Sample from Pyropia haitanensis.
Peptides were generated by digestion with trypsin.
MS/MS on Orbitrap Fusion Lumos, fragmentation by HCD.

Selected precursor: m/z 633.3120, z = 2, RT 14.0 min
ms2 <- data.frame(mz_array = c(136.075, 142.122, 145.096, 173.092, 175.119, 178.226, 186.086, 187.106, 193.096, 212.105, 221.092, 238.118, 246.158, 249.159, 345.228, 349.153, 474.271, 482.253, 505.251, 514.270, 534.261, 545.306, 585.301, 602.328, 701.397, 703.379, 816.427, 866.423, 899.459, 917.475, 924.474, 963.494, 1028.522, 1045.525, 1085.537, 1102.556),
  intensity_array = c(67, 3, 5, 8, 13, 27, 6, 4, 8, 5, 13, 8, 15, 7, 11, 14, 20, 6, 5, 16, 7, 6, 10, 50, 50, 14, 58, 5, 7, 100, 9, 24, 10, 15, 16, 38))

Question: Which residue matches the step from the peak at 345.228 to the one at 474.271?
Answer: The peaks are 129.043 apart, matching glutamate (E) with residue mass 129.043.

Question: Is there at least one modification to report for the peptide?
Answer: No, none.

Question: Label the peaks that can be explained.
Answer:
175.119 y1
246.158 y2
345.228 y3
474.271 y4
602.328 y5
701.397 y6
816.427 y7
917.475 y8
1045.525 y9
1102.556 y10
221.092 b2
349.153 b3
585.301 y5-NH3
899.459 y8-H2O
1028.522 y9-NH3
514.270 y9-H2O²⁺
1085.537 y10-NH3
193.096 a2
136.075 immonium Y

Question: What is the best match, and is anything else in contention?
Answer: YGQTDVQEVAR (near certain)

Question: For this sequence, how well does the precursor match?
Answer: +3.7 ppm, based on a calculated m/z of 633.3097.

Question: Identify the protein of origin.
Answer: Small ribosomal subunit protein uS2c (rps2, M9PRR0), residues 226 to 236.

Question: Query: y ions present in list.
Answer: y1, y2, y3, y4, y5, y6, y7, y8, y9 and y10.

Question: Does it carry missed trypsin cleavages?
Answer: Count: 0.